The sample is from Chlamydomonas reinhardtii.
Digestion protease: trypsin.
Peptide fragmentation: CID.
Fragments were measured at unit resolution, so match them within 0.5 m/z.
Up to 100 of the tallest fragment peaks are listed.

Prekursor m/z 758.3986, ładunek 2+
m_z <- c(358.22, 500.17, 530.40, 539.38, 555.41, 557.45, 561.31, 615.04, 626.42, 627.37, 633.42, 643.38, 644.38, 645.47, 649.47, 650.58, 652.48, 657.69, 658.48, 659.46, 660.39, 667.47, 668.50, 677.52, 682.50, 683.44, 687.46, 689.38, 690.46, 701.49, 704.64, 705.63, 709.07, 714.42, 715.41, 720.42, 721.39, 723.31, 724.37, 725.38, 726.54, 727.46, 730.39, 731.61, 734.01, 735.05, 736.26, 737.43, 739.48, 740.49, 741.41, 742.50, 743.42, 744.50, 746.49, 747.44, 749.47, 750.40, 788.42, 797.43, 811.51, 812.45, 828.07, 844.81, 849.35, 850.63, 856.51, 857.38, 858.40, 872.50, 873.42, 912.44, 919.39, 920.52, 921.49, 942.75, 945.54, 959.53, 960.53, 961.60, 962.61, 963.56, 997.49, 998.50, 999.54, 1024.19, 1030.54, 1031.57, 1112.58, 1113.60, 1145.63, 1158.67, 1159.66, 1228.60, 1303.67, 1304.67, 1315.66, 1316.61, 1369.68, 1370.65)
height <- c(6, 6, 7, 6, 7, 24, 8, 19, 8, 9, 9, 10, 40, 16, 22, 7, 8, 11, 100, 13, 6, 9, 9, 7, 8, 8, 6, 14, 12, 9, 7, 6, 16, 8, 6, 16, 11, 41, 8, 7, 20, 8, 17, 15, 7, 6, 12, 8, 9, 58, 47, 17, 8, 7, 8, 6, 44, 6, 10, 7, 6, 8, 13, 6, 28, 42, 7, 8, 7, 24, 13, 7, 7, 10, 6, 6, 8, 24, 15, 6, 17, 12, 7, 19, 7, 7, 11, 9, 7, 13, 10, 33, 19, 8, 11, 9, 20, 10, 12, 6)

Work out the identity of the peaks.
p-H2O^2+ at 749.47, y6 or b7 at 644.38, y8 or b9 at 872.50, b6 at 557.45, y9 at 959.53, y14^2+ at 709.07, y9 13C at 960.53, a12 at 1113.60, b14 at 1369.68, y10 at 1030.54, y13 at 1303.67, y11 at 1145.63, y13 13C at 1304.67, y10 13C at 1031.57, y6-NH3 at 627.37, b8-H2O at 739.48, y13^2+ at 652.48, y12-H2O at 1228.60, y5-NH3 at 530.40, b6-H2O at 539.38, b14 13C at 1370.65, y3-NH3 at 358.22

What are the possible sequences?
VLGTDASLDPTAVEK 0.99

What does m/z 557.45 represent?
Peak at m/z 557.45, assigned b6: the first 6 residues (VLGTDA), charge 1+.